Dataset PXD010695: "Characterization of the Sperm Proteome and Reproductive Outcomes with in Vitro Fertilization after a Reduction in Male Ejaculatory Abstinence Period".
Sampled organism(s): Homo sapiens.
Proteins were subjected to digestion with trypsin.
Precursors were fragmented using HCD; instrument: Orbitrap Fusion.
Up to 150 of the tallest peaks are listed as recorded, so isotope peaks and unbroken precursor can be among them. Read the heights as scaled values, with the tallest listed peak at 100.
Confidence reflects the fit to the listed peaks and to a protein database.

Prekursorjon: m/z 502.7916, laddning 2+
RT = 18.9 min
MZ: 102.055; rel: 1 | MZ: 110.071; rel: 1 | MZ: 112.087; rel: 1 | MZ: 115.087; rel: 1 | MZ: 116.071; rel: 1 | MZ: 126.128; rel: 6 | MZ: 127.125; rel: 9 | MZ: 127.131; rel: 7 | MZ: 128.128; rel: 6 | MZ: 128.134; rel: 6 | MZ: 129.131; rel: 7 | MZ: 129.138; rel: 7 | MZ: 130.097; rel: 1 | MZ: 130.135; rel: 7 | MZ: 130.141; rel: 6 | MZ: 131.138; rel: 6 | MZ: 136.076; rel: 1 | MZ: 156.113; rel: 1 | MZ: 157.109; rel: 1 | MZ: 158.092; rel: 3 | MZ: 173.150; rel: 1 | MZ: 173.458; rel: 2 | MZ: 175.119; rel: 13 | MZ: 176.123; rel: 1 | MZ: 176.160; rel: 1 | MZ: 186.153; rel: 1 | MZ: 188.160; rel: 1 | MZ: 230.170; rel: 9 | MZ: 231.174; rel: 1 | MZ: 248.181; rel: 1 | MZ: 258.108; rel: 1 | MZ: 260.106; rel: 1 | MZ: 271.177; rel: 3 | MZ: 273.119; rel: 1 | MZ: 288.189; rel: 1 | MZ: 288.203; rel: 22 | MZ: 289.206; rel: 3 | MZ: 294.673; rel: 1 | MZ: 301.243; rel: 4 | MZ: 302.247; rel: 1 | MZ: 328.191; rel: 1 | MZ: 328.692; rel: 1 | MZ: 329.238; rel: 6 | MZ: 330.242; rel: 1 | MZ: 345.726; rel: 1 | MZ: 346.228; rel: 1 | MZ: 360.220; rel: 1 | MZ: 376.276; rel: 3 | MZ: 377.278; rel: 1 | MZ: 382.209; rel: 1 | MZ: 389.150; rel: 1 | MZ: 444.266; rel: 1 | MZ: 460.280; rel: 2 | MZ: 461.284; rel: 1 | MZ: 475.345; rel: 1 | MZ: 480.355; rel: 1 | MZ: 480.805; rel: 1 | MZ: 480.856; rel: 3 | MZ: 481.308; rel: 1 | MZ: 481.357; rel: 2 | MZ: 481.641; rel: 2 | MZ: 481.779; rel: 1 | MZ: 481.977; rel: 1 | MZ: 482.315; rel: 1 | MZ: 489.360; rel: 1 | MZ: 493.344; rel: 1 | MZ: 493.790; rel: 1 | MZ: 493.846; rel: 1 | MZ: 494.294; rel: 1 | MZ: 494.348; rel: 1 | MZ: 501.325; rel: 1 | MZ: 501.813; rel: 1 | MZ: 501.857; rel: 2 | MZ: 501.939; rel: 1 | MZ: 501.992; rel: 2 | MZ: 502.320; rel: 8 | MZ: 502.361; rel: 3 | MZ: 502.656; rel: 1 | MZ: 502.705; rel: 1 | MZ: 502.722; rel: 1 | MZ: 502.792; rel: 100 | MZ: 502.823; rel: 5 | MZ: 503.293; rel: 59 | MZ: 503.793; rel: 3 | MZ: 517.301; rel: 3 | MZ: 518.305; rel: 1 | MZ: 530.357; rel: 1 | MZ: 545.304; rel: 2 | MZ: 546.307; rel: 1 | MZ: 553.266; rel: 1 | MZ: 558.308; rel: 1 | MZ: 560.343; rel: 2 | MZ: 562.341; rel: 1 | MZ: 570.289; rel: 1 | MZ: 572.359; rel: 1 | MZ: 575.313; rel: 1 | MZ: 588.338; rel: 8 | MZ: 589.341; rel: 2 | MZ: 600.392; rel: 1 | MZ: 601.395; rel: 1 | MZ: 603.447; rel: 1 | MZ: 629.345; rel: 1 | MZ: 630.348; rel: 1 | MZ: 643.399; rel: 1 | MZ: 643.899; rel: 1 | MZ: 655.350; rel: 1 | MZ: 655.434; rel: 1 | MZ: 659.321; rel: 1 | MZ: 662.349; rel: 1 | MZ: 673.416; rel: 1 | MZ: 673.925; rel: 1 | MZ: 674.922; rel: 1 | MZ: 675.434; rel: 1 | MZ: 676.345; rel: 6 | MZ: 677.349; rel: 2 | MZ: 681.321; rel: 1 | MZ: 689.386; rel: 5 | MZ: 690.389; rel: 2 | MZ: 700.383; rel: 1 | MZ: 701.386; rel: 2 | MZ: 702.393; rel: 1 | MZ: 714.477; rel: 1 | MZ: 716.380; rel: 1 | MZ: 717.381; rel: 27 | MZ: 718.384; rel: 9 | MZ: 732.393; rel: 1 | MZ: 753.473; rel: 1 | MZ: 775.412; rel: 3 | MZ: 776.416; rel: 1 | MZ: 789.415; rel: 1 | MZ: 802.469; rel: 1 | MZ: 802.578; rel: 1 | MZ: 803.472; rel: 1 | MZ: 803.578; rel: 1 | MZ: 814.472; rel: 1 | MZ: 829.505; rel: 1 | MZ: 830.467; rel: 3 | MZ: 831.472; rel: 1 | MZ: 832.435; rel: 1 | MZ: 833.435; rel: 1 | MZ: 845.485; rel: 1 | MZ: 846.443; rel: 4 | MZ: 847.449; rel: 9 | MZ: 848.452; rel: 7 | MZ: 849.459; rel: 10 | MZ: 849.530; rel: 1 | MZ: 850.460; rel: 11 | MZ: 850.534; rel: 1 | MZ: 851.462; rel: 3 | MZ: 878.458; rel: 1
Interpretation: [+229.1629]-VMGAELR, 50% or [+229.1629]-VMGAEIR, 50%
I/L variants: identical fragment masses.
What each peak is, taking the likeliest candidate: 502.792 (precursor++) | 503.293 (precursor++ iso1) | 717.381 (b5) | 288.203 (y2) | 175.119 (y1) | 230.170 (cleaved tag) | 718.384 (b5 iso1) | 127.125 (tag reporter) | 588.338 (b4) | 129.138 (tag reporter) | 127.131 (tag reporter) | 130.135 (tag reporter) | 129.131 (tag reporter) | 676.345 (y6) | 128.134 (tag reporter) | 329.238 (b1) | 128.128 (tag reporter) | 131.138 (tag reporter) | 126.128 (tag reporter) | 130.141 (tag reporter) | 689.386 (a5) | 301.243 (a1) | 517.301 (b3) | 158.092 (y1-NH3) | 830.467 (b6) | 503.793 (precursor++ iso2) | 271.177 (y2-NH3) | 289.206 (y2 iso1) | 589.341 (b4 iso1) | 677.349 (y6 iso1) | 460.280 (b2) | 545.304 (y5) | 690.389 (a5 iso1) | 560.343 (a4) | 831.472 (b6 iso1) | 493.790 (precursor-H2O++) | 112.087 (immonium R-NH3) | 102.055 (immonium E) | 802.469 (a6) | 231.174 (cleaved tag iso1) | 330.242 (b1 iso1) | 176.123 (y1 iso1) | 494.294 (precursor-H2O++ iso1) | 518.305 (b3 iso1) | 659.321 (y6-NH3) | 803.472 (a6 iso1) | 546.307 (y5 iso1) | 461.284 (b2 iso1) | 389.150 (internal MGAE) | 302.247 (a1 iso1) | 258.108 (internal GAE) | 157.109 (y1-H2O) | 260.106 (internal MGA)